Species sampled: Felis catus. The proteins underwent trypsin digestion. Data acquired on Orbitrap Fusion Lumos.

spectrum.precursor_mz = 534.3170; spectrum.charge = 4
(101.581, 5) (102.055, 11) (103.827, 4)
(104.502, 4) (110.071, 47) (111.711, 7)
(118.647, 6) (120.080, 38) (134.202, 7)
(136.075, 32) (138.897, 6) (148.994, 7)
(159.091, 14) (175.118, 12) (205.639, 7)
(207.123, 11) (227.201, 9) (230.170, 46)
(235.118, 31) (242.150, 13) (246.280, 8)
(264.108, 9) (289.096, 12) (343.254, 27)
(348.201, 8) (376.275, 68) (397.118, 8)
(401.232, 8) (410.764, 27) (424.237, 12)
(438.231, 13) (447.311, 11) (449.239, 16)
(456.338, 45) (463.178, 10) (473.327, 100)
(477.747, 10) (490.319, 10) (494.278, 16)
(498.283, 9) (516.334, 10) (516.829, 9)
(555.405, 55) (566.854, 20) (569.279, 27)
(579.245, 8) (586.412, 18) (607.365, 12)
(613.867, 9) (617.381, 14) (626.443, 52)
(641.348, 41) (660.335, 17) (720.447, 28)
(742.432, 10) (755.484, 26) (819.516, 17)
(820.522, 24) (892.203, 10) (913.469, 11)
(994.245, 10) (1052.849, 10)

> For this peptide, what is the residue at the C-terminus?
Residue: lysine (K).

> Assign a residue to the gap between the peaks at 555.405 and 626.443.
The gap is 71.038, which matches alanine (A), residue mass 71.037.

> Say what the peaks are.
376.275 -> y1+ +K[TMT6plex]; 473.327 -> y2+ +P; 586.412 -> y3+ +L; 820.522 -> y5+ +PH; 410.764 -> y5++; 566.854 -> y9++; 343.254 -> b1+ +[TMT6plex]-L; 456.338 -> b2+ +L; 555.405 -> b3+ +V; 626.443 -> b4+ +A; 755.484 -> b5+ +E; 207.123 -> int PH-CO; 235.118 -> int PH; 242.150 -> int GAL; 289.096 -> int C[Carbamidomethyl]GA; 348.201 -> int PHL; 102.055 -> imm. E; 110.071 -> imm. H; 230.170 -> intact tag

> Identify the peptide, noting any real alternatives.
1) [TMT6plex]-LLVAESC[Carbamidomethyl]GALAPHLPK[TMT6plex], probability 99%